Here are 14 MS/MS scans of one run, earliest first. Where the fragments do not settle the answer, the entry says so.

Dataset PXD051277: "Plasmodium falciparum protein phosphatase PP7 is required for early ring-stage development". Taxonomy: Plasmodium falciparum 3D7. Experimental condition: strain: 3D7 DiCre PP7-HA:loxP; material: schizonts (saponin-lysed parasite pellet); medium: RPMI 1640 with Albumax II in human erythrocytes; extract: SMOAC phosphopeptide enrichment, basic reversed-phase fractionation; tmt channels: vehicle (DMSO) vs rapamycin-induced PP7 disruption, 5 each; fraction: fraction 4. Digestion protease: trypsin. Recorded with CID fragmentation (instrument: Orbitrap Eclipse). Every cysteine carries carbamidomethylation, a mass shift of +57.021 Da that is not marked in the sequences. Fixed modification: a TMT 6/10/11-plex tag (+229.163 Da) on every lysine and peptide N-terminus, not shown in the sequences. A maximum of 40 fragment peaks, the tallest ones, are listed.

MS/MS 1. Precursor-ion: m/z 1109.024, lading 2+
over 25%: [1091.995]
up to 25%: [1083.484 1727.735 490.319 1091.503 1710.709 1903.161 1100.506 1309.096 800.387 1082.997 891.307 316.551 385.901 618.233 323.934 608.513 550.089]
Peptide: none found

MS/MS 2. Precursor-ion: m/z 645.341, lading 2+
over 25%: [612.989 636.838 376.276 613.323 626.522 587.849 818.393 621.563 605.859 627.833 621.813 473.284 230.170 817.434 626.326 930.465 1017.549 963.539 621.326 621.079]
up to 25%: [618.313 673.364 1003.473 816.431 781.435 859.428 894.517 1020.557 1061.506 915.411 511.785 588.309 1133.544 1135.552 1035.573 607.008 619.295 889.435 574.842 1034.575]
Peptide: no confident match

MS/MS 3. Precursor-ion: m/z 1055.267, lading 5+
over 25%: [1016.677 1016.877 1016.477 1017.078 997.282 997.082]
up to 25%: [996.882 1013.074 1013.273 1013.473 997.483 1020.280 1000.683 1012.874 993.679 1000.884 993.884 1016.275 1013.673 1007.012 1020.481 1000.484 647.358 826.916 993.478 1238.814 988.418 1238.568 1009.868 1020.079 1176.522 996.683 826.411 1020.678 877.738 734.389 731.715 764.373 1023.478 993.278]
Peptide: unidentified

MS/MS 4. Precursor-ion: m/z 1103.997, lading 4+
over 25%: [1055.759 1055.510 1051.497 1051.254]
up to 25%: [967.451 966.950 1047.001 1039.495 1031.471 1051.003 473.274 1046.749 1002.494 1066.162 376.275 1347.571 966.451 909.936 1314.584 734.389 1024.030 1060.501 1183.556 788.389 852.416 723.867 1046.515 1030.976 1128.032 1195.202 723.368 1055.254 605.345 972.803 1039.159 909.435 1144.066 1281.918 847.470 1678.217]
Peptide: unassigned

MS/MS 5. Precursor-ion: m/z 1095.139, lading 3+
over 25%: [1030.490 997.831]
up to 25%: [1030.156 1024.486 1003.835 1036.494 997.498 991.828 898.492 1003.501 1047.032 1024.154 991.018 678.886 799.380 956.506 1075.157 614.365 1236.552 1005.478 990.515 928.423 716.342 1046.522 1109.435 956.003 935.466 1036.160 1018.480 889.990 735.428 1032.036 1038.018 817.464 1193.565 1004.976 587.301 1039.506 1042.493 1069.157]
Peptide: no peptide assigned

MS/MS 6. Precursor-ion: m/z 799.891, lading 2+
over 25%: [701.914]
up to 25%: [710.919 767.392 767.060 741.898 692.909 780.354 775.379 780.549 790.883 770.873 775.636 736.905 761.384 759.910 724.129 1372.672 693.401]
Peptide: KGS(ph)FS(ph)IEGR
How sure: 60%
What each peak is: 790.883 [parent-H2O++]

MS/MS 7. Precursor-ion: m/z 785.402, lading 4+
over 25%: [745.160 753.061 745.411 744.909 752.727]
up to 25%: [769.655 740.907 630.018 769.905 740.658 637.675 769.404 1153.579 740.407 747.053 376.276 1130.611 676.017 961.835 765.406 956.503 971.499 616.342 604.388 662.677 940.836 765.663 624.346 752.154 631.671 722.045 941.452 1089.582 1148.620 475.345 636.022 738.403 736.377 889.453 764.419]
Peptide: NNIYQHNDIPSNM(ox)NFNIFNINK
How sure: 40%
What each peak is: 769.655 [parent-CH4SO++++ isotope], 769.905 [parent-CH4SO++++ 2nd isotope], 769.404 [parent-CH4SO++++], 376.276 [y1+]

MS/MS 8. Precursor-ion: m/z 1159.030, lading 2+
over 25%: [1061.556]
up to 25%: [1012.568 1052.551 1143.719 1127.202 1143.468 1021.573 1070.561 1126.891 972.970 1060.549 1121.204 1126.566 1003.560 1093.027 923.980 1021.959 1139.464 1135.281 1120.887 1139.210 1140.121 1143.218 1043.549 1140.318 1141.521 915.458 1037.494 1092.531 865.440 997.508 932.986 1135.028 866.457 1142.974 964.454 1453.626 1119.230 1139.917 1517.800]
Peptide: unassigned

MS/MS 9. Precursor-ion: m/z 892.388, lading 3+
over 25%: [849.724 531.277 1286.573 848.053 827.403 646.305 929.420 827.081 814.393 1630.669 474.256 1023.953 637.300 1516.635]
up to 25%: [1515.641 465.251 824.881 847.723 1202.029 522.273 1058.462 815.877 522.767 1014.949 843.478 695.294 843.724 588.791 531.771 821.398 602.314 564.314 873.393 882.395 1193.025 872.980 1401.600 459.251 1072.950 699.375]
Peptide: no confident match

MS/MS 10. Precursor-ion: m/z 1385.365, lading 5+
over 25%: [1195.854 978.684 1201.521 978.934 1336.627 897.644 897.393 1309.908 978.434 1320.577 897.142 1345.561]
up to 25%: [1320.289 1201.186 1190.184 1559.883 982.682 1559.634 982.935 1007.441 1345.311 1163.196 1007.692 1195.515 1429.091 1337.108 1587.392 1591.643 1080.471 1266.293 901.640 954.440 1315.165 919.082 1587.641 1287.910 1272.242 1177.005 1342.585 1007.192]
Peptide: no peptide assigned

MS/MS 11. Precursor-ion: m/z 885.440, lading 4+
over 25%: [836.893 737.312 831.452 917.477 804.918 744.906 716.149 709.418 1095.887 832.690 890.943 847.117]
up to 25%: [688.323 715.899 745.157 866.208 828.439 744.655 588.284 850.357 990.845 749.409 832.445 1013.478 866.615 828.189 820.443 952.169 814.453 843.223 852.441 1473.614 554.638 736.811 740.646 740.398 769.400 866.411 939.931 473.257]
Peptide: none found

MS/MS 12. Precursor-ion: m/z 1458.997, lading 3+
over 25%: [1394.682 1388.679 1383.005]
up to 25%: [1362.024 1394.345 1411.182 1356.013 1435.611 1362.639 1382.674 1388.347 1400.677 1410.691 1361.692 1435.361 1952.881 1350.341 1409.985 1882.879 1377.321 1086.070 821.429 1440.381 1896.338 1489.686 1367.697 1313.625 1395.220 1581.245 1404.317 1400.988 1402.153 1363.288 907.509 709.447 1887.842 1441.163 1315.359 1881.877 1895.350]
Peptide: unknown

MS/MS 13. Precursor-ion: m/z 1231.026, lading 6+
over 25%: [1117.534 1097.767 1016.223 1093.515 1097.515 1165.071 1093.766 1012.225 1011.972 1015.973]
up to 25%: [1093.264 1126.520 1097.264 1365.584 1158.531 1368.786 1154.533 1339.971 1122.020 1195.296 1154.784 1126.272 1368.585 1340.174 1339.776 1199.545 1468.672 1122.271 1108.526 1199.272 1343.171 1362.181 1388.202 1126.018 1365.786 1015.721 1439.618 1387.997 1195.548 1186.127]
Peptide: unassigned

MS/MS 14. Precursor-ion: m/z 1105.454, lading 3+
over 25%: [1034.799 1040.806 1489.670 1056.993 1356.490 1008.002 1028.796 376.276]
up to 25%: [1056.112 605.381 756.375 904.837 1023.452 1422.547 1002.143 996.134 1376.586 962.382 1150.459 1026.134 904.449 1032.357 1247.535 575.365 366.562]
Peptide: unknown